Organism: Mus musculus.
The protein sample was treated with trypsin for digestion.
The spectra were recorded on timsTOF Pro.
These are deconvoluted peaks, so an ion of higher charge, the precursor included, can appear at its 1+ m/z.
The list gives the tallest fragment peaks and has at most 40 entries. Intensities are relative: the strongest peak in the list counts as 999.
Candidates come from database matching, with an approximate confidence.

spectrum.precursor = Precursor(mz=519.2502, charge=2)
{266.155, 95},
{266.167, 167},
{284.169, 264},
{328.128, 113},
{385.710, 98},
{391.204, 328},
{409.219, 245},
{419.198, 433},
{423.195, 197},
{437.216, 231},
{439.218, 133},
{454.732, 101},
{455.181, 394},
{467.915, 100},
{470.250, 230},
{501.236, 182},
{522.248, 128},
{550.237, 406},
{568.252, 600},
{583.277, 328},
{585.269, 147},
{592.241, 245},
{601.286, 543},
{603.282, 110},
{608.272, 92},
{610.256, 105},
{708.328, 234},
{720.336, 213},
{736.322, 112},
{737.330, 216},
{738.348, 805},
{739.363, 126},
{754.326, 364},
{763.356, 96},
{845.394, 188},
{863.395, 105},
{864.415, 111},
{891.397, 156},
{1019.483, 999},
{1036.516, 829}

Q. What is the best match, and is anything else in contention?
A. EGLHMWHK
Reliability: near certain
Competing matches: none found

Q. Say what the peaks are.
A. 284.169 = y2, 409.219 = a4, 419.198 = b4-H2O, 437.216 = b4, 454.732 = y7++, 455.181 = internal HMW, 470.250 = y3, 550.237 = b5-H2O, 568.252 = b5, 583.277 = y4-H2O, 592.241 = internal HMWH, 601.286 = y4, 736.322 = b6-H2O, 738.348 = y5, 754.326 = b6, 863.395 = a7, 891.397 = b7